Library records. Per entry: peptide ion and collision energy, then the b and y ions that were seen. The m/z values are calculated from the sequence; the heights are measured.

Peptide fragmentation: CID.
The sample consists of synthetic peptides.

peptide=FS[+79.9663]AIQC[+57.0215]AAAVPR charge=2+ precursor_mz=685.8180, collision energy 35
[
• 272.172   100 y2
• 292.679   2 y6^2
• 315.074   3 b2
• 371.240   51 y3
• 372.695   18 y7^2
• 386.111   4 b3
• 436.724   3 y8^2
• 442.277   41 y4
• 493.266   4 y9^2
• 499.195   20 b4
• 513.314   34 y5
• 584.352   21 y6
• 612.284   6 y11^2
• 627.254   15 b5
• 744.382   37 y7
• 787.284   6 b6
• 858.322   4 b7
• 872.441   64 y8
• 929.359   4 b8
• 985.525   6 y9
• 1000.396   11 b9
• 1056.562   5 y10
• 1099.464   36 b10
• 1196.517   3 b11
• 1223.560   2 y11
]

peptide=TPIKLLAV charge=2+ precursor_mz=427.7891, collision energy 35
[
• 189.123   16 y2
• 199.108   17 b2
• 302.207   1 y3
• 312.192   12 b3
• 328.739   4 y6^2
• 333.731   6 b6^2
• 369.250   52 b7^2
• 377.265   100 y7^2
• 440.287   2 b4
• 543.386   19 y5
• 553.371   6 b5
• 656.471   42 y6
• 666.455   31 b6
• 737.492   54 b7
• 753.523   7 y7
]

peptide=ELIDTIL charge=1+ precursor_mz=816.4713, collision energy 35
[
• 356.218   2 b3
• 461.261   2 y4
• 471.245   4 b4
• 572.293   34 b5
• 574.345   2 y5
• 685.377   100 b6
]

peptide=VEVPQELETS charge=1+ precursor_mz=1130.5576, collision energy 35
[
• 553.298   2 b5
• 682.341   9 b6
• 795.425   26 b7
• 803.378   100 y7
• 902.447   21 y8
• 924.467   48 b8
• 1025.515   40 b9
]

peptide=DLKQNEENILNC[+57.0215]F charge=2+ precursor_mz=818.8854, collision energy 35
[
• 326.117   43 y2
• 357.213   4 b3
• 440.160   48 y3
• 485.272   6 b4
• 486.225   3 b8^2
• 542.767   3 b9^2
• 553.244   54 y4
• 599.315   12 b5
• 656.331   9 b11^2
• 666.328   23 y5
• 704.830   21 y11^2
• 728.357   49 b6
• 736.346   100 b12^2
• 761.372   7 y12^2
• 780.371   28 y6
• 857.400   30 b7
• 909.413   18 y7
• 971.443   21 b8
• 1038.456   8 y8
• 1084.527   88 b9
• 1152.499   7 y9
• 1197.611   79 b10
• 1280.558   14 y10
• 1311.654   35 b11
• 1408.653   1 y11
]

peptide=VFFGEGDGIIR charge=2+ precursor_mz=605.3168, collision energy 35
[
• 175.119   1 y1
• 247.144   25 b2
• 288.203   7 y2
• 394.213   8 b3
• 401.287   1 y3
• 451.234   4 b4
• 458.309   10 y4
• 482.248   74 y9^2
• 555.783   18 y10^2
• 573.336   6 y5
• 580.277   13 b5
• 630.357   37 y6
• 637.298   2 b6
• 752.325   5 b7
• 759.400   14 y7
• 809.346   1 b8
• 816.421   53 y8
• 922.430   7 b9
• 963.489   100 y9
• 1035.515   6 b10
• 1110.558   2 y10
]

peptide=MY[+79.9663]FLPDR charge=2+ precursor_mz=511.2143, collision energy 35
[
• 175.119   8 y1
• 290.146   1 y2
• 375.077   36 b2
• 387.199   100 y3
• 445.694   1 y6^2
• 500.283   15 y4
• 522.146   34 b3
• 635.230   47 b4
• 647.351   51 y5
• 732.283   1 b5
• 847.310   5 b6
• 890.381   13 y6
]